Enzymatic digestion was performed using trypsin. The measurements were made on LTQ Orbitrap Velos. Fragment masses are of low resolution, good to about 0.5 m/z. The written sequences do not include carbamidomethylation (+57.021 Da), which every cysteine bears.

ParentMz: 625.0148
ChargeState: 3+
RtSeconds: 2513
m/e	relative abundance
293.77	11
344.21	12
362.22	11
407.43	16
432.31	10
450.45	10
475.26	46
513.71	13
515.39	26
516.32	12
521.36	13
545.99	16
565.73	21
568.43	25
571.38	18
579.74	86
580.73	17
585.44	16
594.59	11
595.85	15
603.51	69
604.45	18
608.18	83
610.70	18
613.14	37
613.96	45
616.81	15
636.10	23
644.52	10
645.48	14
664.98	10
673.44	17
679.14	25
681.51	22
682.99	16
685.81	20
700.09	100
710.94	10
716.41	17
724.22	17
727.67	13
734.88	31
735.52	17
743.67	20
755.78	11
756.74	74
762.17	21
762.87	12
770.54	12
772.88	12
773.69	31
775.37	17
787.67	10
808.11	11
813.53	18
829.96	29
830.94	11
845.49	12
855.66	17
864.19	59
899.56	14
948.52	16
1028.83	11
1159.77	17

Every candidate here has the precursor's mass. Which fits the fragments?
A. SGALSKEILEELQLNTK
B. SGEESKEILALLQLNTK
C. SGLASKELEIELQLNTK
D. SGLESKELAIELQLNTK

Option A.

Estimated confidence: confident
Annotation: y3-H2O = 344.21, y3 = 362.22, b9++ = 450.45, y4 = 475.26, b11++ = 579.74, y5 = 603.51, y5 13C = 604.45, b12++ = 636.10, b7 = 673.44, b13++ = 700.09, y6 = 716.41, b14++ = 756.74, y13++ = 772.88, b15++ = 813.53, y14++ = 829.96, y7 = 845.49, b16++ = 864.19, b9 = 899.56